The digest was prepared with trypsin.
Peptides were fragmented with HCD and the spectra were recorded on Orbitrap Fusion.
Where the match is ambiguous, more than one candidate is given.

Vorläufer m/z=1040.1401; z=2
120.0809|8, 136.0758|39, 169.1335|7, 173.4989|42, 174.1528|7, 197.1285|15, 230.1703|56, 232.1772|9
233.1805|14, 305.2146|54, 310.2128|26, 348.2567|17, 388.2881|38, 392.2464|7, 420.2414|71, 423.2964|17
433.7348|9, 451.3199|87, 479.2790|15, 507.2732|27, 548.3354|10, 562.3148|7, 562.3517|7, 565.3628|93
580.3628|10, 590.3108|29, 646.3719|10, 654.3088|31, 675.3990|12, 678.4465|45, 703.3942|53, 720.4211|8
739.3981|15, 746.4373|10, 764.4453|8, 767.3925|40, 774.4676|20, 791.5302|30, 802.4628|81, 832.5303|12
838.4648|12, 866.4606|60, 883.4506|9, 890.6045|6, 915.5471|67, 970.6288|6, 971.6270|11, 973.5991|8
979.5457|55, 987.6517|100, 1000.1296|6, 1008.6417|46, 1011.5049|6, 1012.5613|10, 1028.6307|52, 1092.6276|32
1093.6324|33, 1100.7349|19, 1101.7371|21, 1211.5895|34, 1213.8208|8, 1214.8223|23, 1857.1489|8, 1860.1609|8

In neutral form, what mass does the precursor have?
2078.266 Da, where the mass equals 2 times (m/z − 1.00728).

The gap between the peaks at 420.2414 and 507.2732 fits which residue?
They sit 87.0318 apart, and that matches serine (S) (residue mass 87.0320).

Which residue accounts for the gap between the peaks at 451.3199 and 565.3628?
Delta = 114.0429; match: asparagine (N) (residue mass 114.0429).

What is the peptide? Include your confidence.
1. (+304.21)-DSM(+15.99)LVLLPVLLNK(+304.21) (0.99)

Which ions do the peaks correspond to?
451.32 -> y1; 565.36 -> y2; 678.45 -> y3; 791.53 -> y4; 890.60 -> y5; 987.65 -> y6; 1100.73 -> y7; 1213.82 -> y8; 420.24 -> b1; 507.27 -> b2; 654.31 -> b3; 767.39 -> b4; 866.46 -> b5; 979.55 -> b6; 1092.63 -> b7; 548.34 -> y2-NH3; 970.63 -> y6-NH3; 590.31 -> b3-CH4SO; 703.39 -> b4-CH4SO; 802.46 -> b5-CH4SO; 915.55 -> b6-CH4SO; 1028.63 -> b7-CH4SO; 392.25 -> a1; 479.28 -> a2; 739.40 -> a4; 838.46 -> a5; 169.13 -> PV-CO internal; 197.13 -> PV internal; 310.21 -> LPV internal; 423.30 -> VLLP internal; 305.21 -> whole tag; 1093.63 -> b7 isotope; 1101.74 -> y7 isotope

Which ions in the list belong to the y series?
y1, y2, y3, y4, y5, y6, y7 and y8.

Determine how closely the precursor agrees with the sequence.
A theoretical m/z of 1040.1408 puts the error at -0.7 ppm.